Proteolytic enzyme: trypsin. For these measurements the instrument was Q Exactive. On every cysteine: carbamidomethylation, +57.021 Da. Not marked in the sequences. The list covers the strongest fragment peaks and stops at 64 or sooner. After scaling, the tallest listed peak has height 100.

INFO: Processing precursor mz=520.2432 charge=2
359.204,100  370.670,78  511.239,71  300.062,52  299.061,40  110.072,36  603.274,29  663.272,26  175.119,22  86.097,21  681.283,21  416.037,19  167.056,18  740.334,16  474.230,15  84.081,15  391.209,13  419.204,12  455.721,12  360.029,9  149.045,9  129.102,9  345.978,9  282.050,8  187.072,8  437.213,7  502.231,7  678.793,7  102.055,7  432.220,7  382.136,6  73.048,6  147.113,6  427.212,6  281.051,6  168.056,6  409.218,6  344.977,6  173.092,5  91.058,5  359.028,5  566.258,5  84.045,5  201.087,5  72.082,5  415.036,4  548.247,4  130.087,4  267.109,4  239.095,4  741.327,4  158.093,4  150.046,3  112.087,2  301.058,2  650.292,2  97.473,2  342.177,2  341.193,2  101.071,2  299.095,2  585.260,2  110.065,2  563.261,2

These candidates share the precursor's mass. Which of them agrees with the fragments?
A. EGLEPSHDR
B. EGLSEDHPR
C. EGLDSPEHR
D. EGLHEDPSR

Selected: D, EGLHEDPSR.

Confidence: almost certain
Labelled peaks:
m/z 84.045: immonium E-H2O
m/z 86.097: immonium L/I
m/z 102.055: a1
m/z 110.072: immonium H
m/z 112.087: immonium R-NH3
m/z 158.093: y1-NH3
m/z 175.119: y1
m/z 187.072: b2
m/z 267.109: int. HE
m/z 341.193: y3-H2O
m/z 342.177: y3-NH3
m/z 359.204: y3
m/z 370.670: y6++
m/z 382.136: int. HED
m/z 409.218: a4
m/z 419.204: b4-H2O
m/z 427.212: y7++
m/z 437.213: b4
m/z 455.721: y8++
m/z 474.230: y4
m/z 511.239: p-H2O++
m/z 548.247: b5-H2O
m/z 566.258: b5
m/z 585.260: y5-H2O
m/z 603.274: y5
m/z 663.272: b6-H2O
m/z 681.283: b6
m/z 740.334: y6